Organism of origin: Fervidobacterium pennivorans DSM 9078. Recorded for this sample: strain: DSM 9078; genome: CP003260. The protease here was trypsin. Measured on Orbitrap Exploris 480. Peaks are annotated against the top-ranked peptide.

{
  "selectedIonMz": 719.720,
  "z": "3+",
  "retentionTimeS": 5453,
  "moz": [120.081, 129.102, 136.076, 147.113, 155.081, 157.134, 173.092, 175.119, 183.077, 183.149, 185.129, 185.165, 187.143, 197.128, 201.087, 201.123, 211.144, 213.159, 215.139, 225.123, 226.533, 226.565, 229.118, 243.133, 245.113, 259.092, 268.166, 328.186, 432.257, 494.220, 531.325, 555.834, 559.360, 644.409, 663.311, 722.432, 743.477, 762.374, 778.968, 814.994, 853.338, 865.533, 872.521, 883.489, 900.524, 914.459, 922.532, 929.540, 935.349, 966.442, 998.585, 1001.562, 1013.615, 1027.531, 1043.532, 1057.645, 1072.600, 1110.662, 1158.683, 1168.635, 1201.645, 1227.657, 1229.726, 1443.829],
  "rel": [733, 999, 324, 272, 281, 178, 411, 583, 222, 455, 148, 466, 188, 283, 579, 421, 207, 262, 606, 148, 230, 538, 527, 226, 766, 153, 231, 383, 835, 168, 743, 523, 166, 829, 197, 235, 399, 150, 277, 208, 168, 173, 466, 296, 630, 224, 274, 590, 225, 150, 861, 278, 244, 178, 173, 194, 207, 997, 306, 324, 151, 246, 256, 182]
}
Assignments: y1 (175.119), y4 (432.257), y5 (531.325), y6 (644.409), y7 (743.477), y8 (872.521), y9 (1001.562), y10 (1072.600), y11 (1201.645), b2 (243.133), b2-18 (225.123), a2 (215.139)
Interpretation: ELETKNLQEAEEVLVGSLR (99%)
Mods: none; Calculated mass: 2156.1325 Da; Protein match: Enoyl-(Acyl-carrier-protein) reductase II (Ferpe_0889, H9UBV8); Order not fixed by the main ion series: E1-L2, E3-Q8, G16-L18
Probably co-isolated: EAIDTAITLATKGDVVLITGR, charge 3, m/z 719.74; its peaks: b2 (201.087), y5 (559.360), y9 (929.540), y11 (1158.683), y12 (1229.726)